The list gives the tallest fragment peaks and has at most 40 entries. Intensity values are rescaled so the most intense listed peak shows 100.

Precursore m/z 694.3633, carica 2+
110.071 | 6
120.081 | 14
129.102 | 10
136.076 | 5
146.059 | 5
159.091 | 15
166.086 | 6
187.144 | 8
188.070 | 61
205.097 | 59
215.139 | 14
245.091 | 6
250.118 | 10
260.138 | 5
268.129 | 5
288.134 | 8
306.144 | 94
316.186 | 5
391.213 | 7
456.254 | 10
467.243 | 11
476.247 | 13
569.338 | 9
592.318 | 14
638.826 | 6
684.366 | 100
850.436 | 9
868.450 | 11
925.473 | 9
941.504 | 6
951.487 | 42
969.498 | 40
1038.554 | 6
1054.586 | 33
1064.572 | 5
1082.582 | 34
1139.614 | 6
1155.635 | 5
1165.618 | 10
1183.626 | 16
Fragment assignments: 205.10 [y1], 306.14 [y2], 456.25 [b4], 569.34 [b5], 684.37 [b6], 391.21 [b7^2], 868.45 [b8], 969.50 [b9], 1082.58 [b10], 1183.63 [b11], 592.32 [b11^2], 288.13 [y2-18], 850.44 [b8-18], 951.49 [b9-18], 476.25 [b9-18^2], 1064.57 [b10-18], 1165.62 [b11-18], 941.50 [a9], 1054.59 [a10], 1155.64 [a11], 187.14 [internal TI-28], 215.14 [internal TI], 316.19 [internal TIT], 159.09 [W immonium]
Sequence: ARLDIDPSTITW
Estimated confidence: near certain, 99%
Theoretical neutral mass: 1386.7143 Da | Matched intensity: 77% | Bond coverage: 8 of 11 | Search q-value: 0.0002 | Protein match: Monofunctional C1-tetrahydrofolate synthase, mitochondrial (MTHFD1L, Q6UB35) | Neutral mass: 1386.712 Da

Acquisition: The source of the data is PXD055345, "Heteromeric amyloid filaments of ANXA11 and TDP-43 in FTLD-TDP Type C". The sample originates from Homo sapiens. Sample details: material: prefrontal cortex, sarkosyl-insoluble filament extract; clinical group: FTLD-TDP type C; extract: sarkosyl-insoluble, chymotrypsin digest; fraction: 4. Proteolysis: chymotrypsin. The fragmentation method was HCD, and the measurements were made on Q Exactive Plus.